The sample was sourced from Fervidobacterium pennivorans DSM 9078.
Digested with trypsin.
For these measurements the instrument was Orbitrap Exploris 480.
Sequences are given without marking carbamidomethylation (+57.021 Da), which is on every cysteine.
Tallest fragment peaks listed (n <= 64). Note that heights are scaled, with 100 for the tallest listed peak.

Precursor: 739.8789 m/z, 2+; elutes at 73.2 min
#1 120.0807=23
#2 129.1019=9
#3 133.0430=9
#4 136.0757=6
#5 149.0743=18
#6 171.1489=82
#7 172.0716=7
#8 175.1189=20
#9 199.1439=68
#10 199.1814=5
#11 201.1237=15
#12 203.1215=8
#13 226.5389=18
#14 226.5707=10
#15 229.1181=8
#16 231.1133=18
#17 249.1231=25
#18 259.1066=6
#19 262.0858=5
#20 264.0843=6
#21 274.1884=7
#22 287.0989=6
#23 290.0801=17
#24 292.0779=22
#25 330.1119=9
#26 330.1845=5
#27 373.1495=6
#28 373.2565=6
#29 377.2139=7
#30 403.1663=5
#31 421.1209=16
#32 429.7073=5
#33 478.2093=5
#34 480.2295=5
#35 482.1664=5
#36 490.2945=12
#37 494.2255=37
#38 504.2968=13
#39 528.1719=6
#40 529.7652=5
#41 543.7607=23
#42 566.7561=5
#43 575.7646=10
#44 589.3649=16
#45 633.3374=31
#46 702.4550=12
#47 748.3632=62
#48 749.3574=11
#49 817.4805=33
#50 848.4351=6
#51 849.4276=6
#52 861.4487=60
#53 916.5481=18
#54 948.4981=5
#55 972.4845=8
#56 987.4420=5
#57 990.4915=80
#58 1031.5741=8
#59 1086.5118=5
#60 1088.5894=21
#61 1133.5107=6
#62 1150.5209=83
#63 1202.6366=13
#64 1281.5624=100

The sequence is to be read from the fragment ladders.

Converting the precursor at m/z 739.8789 (2+) to neutral mass gives 1477.743 Da.

y series read C-terminus first; origin at water plus a proton (19.018):
y1 175.1189: +156.1011 = R
y3 377.2139: +202.0950 = possibly A + M, or T + T
y4 490.2945: +113.0806 = L/I
y5 589.3649: +99.0704 = V
y6 702.4550: +113.0901 = L/I
y7 817.4805: +115.0255 = D
y8 916.5481: +99.0676 = V
y9 1031.5741: +115.0260 = D
y10 1088.5894: +57.0153 = G
y11 1202.6366: +114.0472 = N
Last y ion to whole peptide (MH+): 276.11 = possibly E + F

That gives <276.11>NGDVDLVL<202.0950>R; these steps do not settle the rest. L is written for L/I.

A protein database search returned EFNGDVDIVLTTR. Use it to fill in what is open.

The gap of 276.11 is EF, calculated 276.111.
The gap of 202.0950 is TT, calculated 202.095.
Total: 1477.741 Da calculated, 1477.743 Da from the precursor.

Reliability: very high, 99%
Ion assignments: 120.0807 -> F immonium, 175.1189 -> y_1, 249.1231 -> a_2, 259.1066 -> b_2-H2O, 373.1495 -> b_3-H2O, 377.2139 -> y_3, 490.2945 -> y_4, 589.3649 -> y_5, 702.4550 -> y_6, 817.4805 -> y_7, 916.5481 -> y_8, 1031.5741 -> y_9, 1088.5894 -> y_10, 1202.6366 -> y_11